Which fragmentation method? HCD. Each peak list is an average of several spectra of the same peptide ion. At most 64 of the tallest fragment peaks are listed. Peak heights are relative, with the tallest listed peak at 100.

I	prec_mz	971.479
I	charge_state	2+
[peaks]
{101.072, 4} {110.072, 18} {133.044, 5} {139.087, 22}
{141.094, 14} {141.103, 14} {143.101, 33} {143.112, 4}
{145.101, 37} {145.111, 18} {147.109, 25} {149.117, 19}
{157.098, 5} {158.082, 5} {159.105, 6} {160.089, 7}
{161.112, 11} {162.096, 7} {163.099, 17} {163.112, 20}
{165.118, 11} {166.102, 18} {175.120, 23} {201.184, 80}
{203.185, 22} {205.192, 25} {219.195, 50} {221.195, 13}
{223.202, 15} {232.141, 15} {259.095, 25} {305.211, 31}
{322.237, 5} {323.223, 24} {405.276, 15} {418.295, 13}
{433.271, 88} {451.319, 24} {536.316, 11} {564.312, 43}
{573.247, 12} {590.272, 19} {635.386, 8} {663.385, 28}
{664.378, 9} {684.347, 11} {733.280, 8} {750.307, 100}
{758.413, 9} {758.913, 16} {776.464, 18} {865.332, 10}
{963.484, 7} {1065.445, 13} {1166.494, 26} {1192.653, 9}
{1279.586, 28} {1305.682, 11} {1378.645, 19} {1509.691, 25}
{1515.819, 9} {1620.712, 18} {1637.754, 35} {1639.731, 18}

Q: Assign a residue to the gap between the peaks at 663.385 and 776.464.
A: That is a gap of 113.079, so it matches leucine or isoleucine (L/I) (residue mass 113.084).

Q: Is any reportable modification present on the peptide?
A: Yes, it is modified: an iTRAQ 8-plex tag on the N-terminus, carbamidomethylation on C9 and carbamidomethylation on C12.

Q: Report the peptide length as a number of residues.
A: It has 14 residues.

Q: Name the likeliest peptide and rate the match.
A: [iTRAQ8plex]-QMVLTSIDC[Carbamidomethyl]PTC[Carbamidomethyl]GR, 0.99

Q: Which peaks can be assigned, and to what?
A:
Q immonium 101.072
C(cam) immonium 133.044
y1 175.120
y2 232.141
intact tag 305.211
a1 405.276
b1 433.271
a2 536.316
b2 564.312
y5-NH3 573.247
y5 590.272
a3 635.386
b3 663.385
b3 M+1 664.378
y6-NH3 733.280
y6 750.307
b4 776.464
y7 865.332
y9 1065.445
y10 1166.494
b8 1192.653
y11 1279.586
y12 1378.645
y13 1509.691

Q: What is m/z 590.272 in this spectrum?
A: The signal at m/z 590.272 is annotated y5: the last 5 residues (PTCGR), charge 1+.

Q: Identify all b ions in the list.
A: b1, b2, b3, b4 and b8.

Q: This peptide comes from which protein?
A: DNA topoisomerase 1 (topA, P06612), residues 591 to 604.

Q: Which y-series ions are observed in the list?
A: y1, y2, y5, y6, y7, y9, y10, y11, y12 and y13.